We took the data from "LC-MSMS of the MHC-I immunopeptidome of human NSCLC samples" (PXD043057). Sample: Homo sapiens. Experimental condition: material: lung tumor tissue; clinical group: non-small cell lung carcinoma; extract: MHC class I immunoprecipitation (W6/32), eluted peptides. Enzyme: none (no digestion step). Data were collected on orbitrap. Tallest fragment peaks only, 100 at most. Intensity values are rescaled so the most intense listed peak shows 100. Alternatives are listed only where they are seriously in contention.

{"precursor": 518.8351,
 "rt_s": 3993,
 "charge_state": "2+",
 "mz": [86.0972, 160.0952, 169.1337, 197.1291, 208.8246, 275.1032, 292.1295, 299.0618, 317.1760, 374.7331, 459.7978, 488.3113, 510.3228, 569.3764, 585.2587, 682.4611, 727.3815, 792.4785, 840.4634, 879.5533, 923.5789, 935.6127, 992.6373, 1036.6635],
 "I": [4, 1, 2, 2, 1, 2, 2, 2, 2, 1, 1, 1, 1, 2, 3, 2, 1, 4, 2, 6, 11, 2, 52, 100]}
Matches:
#1 TPRLPARLI, probability 0.90
Modifications: none | Theoretical neutral mass: 1035.6553 Da | Share of listed intensity explained: 56% | Backbone bonds with an ion: 4 of 8 | From protein: Translocating chain-associated membrane protein 2 (TRAM2, Q15035) | Position in protein: 334-342 | Organism: Homo sapiens | Neutral mass: 1035.656 Da
Annotated peaks:
y5 569.3764
y6 682.4611
y8 935.6127
b7 792.4785
y8-NH3++ 459.7978
precursor-NH3++ 510.3228
precursor 1036.6635
imm L/I 86.0972